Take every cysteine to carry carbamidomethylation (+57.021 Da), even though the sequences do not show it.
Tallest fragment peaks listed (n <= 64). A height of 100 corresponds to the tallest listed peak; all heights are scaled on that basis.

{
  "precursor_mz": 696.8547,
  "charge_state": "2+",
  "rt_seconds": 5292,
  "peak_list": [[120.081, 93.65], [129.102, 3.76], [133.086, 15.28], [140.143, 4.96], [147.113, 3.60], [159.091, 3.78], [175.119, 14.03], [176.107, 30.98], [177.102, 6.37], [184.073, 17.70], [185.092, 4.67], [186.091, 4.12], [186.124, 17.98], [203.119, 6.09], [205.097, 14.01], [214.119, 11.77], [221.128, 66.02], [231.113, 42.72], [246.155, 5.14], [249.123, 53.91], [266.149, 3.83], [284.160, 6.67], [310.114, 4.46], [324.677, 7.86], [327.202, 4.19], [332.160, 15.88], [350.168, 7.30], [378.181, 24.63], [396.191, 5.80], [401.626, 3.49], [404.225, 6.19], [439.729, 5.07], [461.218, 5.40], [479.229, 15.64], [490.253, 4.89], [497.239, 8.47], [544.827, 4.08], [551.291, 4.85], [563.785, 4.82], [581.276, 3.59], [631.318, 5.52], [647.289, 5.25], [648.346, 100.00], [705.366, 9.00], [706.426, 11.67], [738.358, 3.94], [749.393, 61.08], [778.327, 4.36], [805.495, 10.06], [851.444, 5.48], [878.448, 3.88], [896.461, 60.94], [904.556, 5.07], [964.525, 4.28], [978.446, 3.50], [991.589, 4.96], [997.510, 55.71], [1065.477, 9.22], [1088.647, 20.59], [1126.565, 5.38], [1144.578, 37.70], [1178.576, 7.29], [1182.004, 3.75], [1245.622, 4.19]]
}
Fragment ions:
y1: 175.119
y2: 246.155
y4: 404.225
y5: 551.291
y6: 648.346
y6^2: 324.677
y7: 749.393
y8: 896.461
y9: 997.510
y10: 1144.578
y11: 1245.622
b2: 249.123
b3: 396.191
b4: 497.239
y6-NH3: 631.318
y8-H2O: 878.448
y8-H2O^2: 439.729
y9-H2O^2: 490.253
y10-H2O: 1126.565
y10-H2O^2: 563.785
b2-H2O: 231.113
b3-H2O: 378.181
b4-H2O: 479.229
a2: 221.128
int. TFT-H2O: 332.160
int. TFT: 350.168
imm F: 120.081
Call: FTFTFTPFGTAR
Probability correct: 99%
PTMs: none
Theoretical neutral mass: 1391.6874 Da
From protein: NYN domain, limkain-b1-type (A0A0F7SU28)
Precursor neutral mass: 1391.695 Da
Order not shown by the fragments: G9-T10
Further peaks fit a co-eluting peptide: GFVPSVVGIVVYR (2+), giving b2 205.097, y6 706.426, y7 805.495, y8 904.556, y9 991.589, y10 1088.647

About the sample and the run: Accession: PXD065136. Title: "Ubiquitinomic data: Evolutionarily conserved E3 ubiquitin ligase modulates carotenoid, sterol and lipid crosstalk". The sample was taken from Phaffia rhodozyma. Experimental condition: strain: CBS 6938; material: cells; time: 12 h culture; extract: K-ε-GG ubiquitin remnant peptide enrichment. The digesting enzyme was trypsin. Instrument: Q Exactive HF-X (fragmentation by HCD).